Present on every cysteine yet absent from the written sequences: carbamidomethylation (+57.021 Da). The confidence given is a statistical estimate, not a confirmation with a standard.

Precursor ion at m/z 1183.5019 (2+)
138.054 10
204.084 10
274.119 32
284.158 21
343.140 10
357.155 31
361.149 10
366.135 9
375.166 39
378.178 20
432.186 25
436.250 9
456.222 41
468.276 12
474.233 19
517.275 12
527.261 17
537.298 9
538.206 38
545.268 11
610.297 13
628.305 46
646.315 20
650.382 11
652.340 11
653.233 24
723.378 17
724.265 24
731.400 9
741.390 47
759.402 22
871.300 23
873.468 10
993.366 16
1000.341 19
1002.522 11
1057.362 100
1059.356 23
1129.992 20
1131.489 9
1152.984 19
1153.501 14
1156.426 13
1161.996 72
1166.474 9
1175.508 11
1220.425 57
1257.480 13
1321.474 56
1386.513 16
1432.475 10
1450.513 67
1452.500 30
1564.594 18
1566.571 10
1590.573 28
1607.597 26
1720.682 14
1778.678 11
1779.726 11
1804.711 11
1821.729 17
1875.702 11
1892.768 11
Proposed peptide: LCTVATLR(+0.98)ETYGEM(+15.99)ADCCAK
Certainty: highly likely
Mods: citrullination on R8 and oxidation on M14 | Monoisotopic mass: 2365.0058 Da | Error: -7.0 ppm | Bond coverage: 16 of 19 | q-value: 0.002 | Protein's organism: Homo sapiens | Order not shown by the fragments: L1-C2, C18-K20
Matched peaks:
ion	m/z
b2	274.119
b3-H2O	357.155
y3-NH3	361.149
b3	375.166
y3	378.178
int(CTVA)	432.186
b4-H2O	456.222
b4	474.233
a5	517.275
b5-H2O	527.261
y4	538.206
b5	545.268
b6-H2O	628.305
b6	646.315
y5	653.233
y6	724.265
a7	731.400
b7-H2O	741.390
b7	759.402
y7	871.300
y9-CH4SO	993.366
y8	1000.341
y9	1057.362
y10-CH4SO	1156.426
y10	1220.425
y11-CH4SO	1257.480
y11	1321.474
y12-CH4SO	1386.513
y12	1450.513
y13-NH3	1590.573
y13	1607.597
y14	1720.682
y15-NH3	1804.711
y15	1821.729
y16	1892.768

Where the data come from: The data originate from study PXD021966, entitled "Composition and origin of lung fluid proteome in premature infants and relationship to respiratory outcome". Material from Homo sapiens was analysed. Experimental condition: material: tracheal aspirate; clinical group: intubated premature infant with lung injury. The protein sample was treated with trypsin for digestion. MS2 spectra: HCD, acquired on Q Exactive.